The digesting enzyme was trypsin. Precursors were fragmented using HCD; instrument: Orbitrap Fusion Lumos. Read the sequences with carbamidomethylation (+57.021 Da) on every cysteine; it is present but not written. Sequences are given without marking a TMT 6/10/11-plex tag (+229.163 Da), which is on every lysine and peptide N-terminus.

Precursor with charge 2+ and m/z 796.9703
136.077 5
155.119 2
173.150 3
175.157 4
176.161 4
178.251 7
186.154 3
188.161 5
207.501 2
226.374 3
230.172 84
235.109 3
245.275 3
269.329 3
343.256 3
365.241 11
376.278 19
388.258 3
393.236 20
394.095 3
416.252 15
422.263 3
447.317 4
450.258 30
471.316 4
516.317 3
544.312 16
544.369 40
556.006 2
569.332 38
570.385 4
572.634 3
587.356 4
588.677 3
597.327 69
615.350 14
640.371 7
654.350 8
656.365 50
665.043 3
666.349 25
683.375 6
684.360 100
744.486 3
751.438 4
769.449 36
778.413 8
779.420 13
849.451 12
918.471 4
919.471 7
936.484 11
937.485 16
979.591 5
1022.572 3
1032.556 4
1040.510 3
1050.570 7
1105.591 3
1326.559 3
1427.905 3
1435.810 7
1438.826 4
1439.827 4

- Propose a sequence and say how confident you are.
  - WQAYASIPAK	very strong, 99%

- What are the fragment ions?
  230.17	intact tag
544.37	y3
376.28	y1
544.31	b2
416.25	b1
615.35	b3
849.45	b5
936.48	b6
778.41	b4
136.08	imm(Y)
447.32	y2
918.47	b6-18
587.36	a3
744.49	y5
388.26	a1
516.32	a2

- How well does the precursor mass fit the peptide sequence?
  From the calculated m/z, 796.9637, an error of +8.3 ppm follows.

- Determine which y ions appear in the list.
  y1, y2, y3 and y5.